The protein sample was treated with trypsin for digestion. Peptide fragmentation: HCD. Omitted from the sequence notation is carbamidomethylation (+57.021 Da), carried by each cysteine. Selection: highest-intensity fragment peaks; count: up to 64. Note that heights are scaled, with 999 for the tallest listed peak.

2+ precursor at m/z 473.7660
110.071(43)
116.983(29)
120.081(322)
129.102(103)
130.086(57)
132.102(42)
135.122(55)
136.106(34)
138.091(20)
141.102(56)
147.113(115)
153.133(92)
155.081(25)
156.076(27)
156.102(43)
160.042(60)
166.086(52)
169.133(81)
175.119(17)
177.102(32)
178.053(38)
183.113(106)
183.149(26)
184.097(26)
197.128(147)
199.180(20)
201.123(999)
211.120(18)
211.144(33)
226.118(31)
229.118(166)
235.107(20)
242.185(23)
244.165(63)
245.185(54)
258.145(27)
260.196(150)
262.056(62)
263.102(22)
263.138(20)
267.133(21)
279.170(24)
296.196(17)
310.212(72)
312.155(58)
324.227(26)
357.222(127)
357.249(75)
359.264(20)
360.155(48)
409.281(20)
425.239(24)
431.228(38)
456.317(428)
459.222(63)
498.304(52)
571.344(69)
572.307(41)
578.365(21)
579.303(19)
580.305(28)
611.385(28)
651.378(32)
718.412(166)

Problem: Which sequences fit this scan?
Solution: DLFDPVIK (prob. 99%)

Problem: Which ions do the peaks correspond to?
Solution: 201.123: a2, 456.317: y4, 120.081: imm F, 718.412: y6, 229.118: b2, 260.196: y2, 197.128: internal PV, 147.113: y1, 129.102: y1-18, 169.133: internal PV-28, 310.212: internal PVI, 571.344: y5, 459.222: internal FDPV, 312.155: internal DPV, 130.086: y1-17, 360.155: internal FDP, 425.239: internal DPVI, 242.185: y2-18, 263.102: internal FD, 359.264: y3, 235.107: internal FD-28

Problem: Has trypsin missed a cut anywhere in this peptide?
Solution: No site was missed.

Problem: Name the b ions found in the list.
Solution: b2.

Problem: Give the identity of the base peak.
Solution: m/z 201.123 is assigned as a2, that is, the first 2 residues (DL), charge 1+, minus CO.

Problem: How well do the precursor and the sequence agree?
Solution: We calculate m/z 473.7658, so the error is +0.3 ppm.